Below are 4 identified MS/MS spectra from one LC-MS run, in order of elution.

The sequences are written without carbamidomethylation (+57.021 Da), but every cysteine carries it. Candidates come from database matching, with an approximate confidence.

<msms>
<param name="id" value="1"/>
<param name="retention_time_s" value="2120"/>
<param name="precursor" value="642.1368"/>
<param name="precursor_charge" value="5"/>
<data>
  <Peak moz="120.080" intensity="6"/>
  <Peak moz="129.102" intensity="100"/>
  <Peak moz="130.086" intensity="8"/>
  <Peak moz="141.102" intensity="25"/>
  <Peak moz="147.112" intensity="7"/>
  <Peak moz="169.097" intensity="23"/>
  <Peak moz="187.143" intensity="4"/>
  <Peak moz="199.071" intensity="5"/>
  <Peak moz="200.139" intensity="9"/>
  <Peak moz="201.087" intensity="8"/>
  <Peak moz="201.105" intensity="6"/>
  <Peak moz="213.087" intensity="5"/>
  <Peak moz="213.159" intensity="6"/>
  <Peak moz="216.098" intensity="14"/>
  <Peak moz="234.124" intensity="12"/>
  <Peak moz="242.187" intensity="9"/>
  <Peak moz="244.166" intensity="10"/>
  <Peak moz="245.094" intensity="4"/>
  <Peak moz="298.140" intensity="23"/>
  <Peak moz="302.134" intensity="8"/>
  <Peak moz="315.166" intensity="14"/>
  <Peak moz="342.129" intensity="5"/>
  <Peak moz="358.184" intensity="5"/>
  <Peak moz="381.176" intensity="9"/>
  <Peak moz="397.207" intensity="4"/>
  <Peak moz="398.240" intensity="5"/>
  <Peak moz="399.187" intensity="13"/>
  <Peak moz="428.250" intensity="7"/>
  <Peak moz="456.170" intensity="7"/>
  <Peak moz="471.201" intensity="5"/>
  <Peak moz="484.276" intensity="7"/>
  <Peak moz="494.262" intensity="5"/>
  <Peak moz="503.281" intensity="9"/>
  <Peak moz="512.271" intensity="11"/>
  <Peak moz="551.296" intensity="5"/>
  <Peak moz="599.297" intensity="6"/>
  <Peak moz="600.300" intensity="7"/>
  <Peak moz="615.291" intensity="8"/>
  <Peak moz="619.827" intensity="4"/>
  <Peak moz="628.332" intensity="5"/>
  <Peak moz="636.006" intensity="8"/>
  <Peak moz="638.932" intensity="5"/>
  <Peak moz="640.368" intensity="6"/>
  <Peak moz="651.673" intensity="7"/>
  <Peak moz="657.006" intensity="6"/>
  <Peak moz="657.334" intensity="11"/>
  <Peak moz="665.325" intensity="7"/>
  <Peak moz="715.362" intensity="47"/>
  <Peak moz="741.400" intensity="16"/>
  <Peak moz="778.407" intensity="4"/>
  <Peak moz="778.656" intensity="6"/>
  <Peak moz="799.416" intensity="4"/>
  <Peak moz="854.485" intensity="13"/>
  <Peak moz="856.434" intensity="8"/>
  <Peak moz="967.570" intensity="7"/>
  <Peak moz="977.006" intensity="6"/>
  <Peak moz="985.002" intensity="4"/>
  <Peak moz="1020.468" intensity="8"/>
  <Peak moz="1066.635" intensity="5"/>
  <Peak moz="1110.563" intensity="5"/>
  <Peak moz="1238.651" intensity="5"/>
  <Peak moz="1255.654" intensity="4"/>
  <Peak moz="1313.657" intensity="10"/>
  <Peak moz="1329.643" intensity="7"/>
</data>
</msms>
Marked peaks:
129.102	y1-H2O
130.086	y1-NH3
141.102	a2
147.112	y1
169.097	b2
242.187	y2-H2O
298.140	b3
302.134	internal-AET
342.129	internal-PDE
358.184	y6^2
381.176	b4-H2O
399.187	b4
456.170	internal-PDEN
471.201	internal-PMGNA
484.276	a5
494.262	b5-H2O
503.281	y4
512.271	b5
599.297	internal-PMGNAK
600.300	y5-H2O
615.291	internal-PM[Oxidation]GNAK
619.827	b12^2
640.368	b6
657.006	y18^3
665.325	y12^2
715.362	y6
856.434	y24^3
985.002	y18^2
1110.563	b11
1238.651	b12
1329.643	y12
Sequences that fit:
  PAETLKPMGNAKPAETLKPM[Oxidation]GNAKPDENLK (prob. 90%)
Molecular formula: C138H232N38O45S2
From protein: Myosin light chain kinase, smooth muscle (MYLK, Q15746)
Residues: 1031-1060
Organism: Homo sapiens

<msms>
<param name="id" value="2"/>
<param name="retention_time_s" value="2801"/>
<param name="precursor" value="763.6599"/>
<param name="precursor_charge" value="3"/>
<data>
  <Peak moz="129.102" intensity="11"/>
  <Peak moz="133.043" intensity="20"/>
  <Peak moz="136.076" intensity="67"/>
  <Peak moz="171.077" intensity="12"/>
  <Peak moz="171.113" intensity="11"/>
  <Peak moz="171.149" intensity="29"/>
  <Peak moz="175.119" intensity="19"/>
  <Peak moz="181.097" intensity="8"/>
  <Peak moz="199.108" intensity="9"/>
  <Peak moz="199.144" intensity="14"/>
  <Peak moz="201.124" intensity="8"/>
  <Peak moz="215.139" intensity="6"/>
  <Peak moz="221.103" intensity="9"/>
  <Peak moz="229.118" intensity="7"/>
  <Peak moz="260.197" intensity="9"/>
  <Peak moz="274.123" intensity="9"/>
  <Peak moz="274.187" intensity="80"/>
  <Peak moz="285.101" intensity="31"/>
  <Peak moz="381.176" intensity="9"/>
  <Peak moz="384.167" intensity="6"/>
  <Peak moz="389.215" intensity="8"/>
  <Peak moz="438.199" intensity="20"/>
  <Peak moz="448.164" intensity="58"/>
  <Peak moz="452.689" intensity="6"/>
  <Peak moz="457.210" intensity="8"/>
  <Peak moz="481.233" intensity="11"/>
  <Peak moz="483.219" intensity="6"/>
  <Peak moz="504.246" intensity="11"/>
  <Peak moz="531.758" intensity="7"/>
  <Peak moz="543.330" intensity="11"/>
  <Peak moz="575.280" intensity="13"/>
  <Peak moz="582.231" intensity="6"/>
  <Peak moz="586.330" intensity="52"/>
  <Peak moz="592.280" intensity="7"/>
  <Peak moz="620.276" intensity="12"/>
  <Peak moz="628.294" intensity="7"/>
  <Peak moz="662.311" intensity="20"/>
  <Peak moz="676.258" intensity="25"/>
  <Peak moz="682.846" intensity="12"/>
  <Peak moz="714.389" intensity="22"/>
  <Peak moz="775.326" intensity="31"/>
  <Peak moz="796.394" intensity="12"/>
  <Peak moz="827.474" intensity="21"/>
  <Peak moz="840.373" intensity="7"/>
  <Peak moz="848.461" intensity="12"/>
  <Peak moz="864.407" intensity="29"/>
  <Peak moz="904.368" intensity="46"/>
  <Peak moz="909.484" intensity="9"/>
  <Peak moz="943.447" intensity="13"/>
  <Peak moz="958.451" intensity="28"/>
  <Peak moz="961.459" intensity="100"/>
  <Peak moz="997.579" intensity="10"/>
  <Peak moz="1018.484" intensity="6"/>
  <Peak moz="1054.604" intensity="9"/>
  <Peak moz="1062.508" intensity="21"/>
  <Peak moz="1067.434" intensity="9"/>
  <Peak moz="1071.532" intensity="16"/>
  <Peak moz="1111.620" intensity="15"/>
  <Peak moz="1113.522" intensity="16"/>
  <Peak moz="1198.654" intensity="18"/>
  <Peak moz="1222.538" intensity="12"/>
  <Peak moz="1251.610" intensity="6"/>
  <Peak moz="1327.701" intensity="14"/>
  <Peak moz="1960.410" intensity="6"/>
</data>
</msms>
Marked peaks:
133.043	imm C(cam)
136.076	imm Y
171.113	internal-TP-CO
175.119	y1
181.097	internal-TP-H2O
199.108	internal-TP
201.124	internal-VE-CO
221.103	b2-CH4SO
229.118	internal-VE
274.187	y2
285.101	b2
384.167	b3-CH4SO
389.215	y3
448.164	b3
452.689	b7^2
457.210	internal-PMVE
481.233	y9^2
531.758	y10^2
575.280	y5
620.276	internal-PMVEY
662.311	y6
676.258	b5
775.326	b6
840.373	b7-CH4SO
864.407	y8
904.368	b7
943.447	y9-H2O
961.459	y9
1062.508	y10
1067.434	b8
1222.538	y11
Sequences that fit:
  M[Oxidation]HYPMVEYCTPTTSGEDVR (prob. 99%)
Molecular formula: C96H145N25O34S3
From protein: Dystrophin (DMD, P11532)
Residues: 3352-3370
Organism: Homo sapiens

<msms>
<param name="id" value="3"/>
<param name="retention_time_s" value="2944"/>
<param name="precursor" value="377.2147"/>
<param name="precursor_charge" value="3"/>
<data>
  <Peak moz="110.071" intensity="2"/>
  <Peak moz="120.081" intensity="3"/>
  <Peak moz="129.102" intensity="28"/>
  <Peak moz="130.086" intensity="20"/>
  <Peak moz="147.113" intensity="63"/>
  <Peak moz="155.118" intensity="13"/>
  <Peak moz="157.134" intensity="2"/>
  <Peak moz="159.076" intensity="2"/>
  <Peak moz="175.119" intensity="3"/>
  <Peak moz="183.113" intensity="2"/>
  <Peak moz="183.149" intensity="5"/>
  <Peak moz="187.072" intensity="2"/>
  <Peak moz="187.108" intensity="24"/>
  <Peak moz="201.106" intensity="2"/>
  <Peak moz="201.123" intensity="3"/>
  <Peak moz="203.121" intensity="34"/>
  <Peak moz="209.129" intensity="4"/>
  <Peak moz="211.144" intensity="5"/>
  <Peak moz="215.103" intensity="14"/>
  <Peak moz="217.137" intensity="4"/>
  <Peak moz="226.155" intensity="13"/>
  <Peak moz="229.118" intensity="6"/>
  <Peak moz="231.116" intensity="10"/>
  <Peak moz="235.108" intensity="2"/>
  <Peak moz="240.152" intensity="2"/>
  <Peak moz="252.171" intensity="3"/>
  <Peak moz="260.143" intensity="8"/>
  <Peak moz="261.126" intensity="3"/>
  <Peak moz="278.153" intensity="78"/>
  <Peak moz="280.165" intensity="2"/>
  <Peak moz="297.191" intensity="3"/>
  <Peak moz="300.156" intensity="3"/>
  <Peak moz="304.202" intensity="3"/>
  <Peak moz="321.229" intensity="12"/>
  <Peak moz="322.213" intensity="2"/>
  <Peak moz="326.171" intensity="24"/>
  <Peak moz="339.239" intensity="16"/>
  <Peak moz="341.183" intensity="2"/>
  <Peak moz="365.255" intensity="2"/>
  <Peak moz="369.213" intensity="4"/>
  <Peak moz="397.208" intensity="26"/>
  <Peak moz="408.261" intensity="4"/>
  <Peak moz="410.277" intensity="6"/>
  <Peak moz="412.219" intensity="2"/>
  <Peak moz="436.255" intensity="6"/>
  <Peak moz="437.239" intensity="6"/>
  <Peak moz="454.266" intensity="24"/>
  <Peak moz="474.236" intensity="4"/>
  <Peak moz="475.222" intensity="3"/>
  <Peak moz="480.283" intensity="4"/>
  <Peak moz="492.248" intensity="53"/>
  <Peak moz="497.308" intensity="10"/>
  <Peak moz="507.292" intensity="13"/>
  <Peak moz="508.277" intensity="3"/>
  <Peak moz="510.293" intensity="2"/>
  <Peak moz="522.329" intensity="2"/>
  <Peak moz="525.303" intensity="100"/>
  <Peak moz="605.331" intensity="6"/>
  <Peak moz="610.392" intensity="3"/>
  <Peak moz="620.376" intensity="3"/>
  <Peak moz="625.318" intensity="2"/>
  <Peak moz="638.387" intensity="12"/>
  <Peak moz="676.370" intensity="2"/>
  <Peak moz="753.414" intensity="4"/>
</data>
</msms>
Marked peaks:
129.102	y1-H2O
130.086	y1-NH3
147.113	y1
159.076	internal-N[Deamidated]A-CO
183.149	internal-PL-CO
187.072	internal-N[Deamidated]A
187.108	internal-DV-CO
201.123	internal-LN[Deamidated]-CO
203.121	internal-VM-CO
209.129	b2-NH3
211.144	internal-PL
215.103	internal-DV
226.155	b2
229.118	internal-LN[Deamidated]
231.116	internal-VM
260.143	y2-H2O
261.126	y2-NH3
278.153	y2
300.156	internal-LN[Deamidated]A
321.229	b3-H2O
322.213	b3-NH3
326.171	internal-PLN[Deamidated]
339.239	b3
397.208	internal-PLN[Deamidated]A
436.255	b4-H2O
437.239	b4-NH3
454.266	b4
474.236	y4-H2O
475.222	y4-NH3
492.248	y4
497.308	a5
507.292	b5-H2O
508.277	b5-NH3
510.293	internal-PLN[Deamidated]AL
525.303	b5
605.331	y5
610.392	a6
620.376	b6-H2O
625.318	internal-PLN[Deamidated]ALD
638.387	b6
676.370	y6
753.414	b7
Sequences that fit:
  KPLN[Deamidated]ALDVMK (prob. 99%)
Molecular formula: C50H88N12O15S
From protein: Synaptopodin-2 (SYNPO2, Q9UMS6)
Residues: 957-966
Organism: Homo sapiens

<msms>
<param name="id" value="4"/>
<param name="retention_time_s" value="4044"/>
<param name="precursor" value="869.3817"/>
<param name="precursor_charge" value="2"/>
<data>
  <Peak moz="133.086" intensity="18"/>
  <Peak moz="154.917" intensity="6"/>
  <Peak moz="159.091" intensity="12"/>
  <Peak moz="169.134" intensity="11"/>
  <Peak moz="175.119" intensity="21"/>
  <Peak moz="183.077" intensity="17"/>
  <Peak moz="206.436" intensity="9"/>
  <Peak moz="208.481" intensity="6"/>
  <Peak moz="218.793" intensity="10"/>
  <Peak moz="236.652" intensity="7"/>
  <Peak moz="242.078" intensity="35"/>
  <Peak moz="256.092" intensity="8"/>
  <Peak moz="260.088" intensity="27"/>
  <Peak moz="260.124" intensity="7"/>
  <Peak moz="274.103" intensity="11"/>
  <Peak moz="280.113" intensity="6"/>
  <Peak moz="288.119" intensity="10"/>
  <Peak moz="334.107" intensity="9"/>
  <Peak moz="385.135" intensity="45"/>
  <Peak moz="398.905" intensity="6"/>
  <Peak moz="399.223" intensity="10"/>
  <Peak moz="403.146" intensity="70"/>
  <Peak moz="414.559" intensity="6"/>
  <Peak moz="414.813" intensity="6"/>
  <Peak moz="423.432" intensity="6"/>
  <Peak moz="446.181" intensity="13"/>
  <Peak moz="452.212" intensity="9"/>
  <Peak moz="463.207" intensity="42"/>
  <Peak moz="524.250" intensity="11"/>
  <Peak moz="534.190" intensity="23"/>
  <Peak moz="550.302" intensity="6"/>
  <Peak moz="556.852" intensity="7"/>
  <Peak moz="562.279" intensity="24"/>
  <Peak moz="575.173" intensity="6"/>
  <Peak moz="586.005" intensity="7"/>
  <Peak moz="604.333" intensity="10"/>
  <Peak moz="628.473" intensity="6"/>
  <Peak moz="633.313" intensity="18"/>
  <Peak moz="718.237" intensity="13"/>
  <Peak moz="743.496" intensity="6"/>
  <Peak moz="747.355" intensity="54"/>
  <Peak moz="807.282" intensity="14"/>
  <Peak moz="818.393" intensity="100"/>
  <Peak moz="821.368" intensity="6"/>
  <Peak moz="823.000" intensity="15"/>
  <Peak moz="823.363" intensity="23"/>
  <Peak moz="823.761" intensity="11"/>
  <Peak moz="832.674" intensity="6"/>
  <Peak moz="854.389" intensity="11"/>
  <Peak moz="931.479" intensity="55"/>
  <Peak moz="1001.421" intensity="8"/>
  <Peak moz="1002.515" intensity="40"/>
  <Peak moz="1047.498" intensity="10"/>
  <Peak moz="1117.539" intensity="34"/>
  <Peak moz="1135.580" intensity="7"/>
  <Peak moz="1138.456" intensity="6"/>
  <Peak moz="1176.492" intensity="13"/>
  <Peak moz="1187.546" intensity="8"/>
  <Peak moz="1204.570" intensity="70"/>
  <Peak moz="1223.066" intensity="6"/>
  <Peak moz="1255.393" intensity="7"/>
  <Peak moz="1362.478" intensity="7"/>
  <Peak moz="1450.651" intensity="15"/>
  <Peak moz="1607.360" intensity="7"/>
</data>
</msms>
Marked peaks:
175.119	y1
256.092	internal-SDA-H2O
274.103	internal-SDA
334.107	internal-MSD
446.181	y3-NH3
463.207	y3
562.279	y4
633.313	y5
718.237	b7-H2O
747.355	y6
818.393	y7
931.479	y8
1002.515	y9
1117.539	y10
1176.492	b12
1187.546	y11-NH3
1204.570	y11
Sequences that fit:
  [Carbamyl]-TGSNMSDALANAVCQR (prob. 99%)
Molecular formula: C66H112N24O27S2
From protein: LIM and senescent cell antigen-like-containing domain protein 2 (LIMS2, Q7Z4I7)
Residues: 2-17
Organism: Homo sapiens

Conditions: The analysed material came from Homo sapiens. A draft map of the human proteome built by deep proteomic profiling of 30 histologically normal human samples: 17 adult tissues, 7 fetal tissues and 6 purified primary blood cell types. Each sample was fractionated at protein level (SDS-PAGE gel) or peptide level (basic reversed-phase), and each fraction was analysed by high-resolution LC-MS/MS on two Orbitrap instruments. Recorded for this sample: clinical group: histologically normal; time: adult; material: colon; extract: basic reversed-phase peptide fractionation; method: basic reversed-phase fractionation, LTQ Orbitrap Elite; fraction: 12. Digestion protease: trypsin. Dissociation method: HCD.